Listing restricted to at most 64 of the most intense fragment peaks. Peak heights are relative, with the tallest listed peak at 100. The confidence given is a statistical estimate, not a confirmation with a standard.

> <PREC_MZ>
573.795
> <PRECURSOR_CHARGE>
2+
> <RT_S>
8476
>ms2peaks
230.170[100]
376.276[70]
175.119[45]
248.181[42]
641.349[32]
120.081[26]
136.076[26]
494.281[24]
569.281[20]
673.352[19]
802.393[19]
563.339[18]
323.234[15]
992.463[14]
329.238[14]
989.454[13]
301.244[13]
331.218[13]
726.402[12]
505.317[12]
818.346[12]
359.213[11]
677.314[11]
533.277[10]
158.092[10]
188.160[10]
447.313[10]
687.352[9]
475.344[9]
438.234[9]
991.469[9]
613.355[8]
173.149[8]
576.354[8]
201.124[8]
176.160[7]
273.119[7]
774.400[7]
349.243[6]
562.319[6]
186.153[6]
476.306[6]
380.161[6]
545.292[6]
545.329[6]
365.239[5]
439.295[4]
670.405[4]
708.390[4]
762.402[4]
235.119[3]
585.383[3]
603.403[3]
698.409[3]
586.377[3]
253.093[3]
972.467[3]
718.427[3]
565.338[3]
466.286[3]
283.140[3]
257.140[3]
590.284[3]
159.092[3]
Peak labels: {"y1": 175.12, "y6": 818.35, "b1": 329.24, "b2": 476.31, "b3": 563.34, "b4": 726.40, "b6": 972.47, "y1-NH3": 158.09, "y2-NH3": 273.12, "b3-H2O": 545.33, "b4-H2O": 708.39, "a1": 301.24, "a4": 698.41, "immonium F": 120.08, "immonium Y": 136.08, "cleaved tag": 230.17}
Rank 1: [TMT6plex]-VFSYMDR, probability 0.95
Calculated mass: 1145.5742 Da; Cleavages seen: 5 of 6; Source protein: Antigen peptide transporter 2 (TAP2, Q03519); Residues: 443-449; Stretches of unproven order: M5-D6

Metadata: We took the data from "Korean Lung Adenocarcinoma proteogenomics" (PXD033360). Derived from Homo sapiens. Sample details: material: lung tissue; clinical group: never-smoker lung adenocarcinoma without EGFR or ALK alteration; extract: tryptic peptides, high-pH reversed-phase fraction, global proteome; fraction: 10. The digestion used trypsin. The instrument in this experiment was Q Exactive; ions were fragmented by HCD.